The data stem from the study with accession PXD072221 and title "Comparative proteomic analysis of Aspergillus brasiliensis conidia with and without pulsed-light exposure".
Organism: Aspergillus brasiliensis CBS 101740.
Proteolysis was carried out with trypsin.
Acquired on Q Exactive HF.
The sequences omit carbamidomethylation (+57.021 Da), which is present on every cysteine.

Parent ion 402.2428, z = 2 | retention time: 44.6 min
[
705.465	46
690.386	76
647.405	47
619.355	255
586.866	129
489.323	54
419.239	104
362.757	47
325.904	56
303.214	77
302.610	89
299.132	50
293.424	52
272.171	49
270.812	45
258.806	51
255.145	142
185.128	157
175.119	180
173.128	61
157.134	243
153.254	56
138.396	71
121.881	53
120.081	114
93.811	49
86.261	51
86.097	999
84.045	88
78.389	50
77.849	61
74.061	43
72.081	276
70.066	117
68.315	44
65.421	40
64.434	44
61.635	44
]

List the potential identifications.
#1 LASLFPR | 98%

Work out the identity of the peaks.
[(175.12, "y(1)"), (272.17, "y(2)"), (419.24, "y(3)"), (619.36, "y(5)"), (690.39, "y(6)"), (185.13, "b(2)"), (255.15, "y(2)-NH3"), (157.13, "a(2)"), (70.07, "immonium P"), (86.10, "immonium L/I"), (120.08, "immonium F")]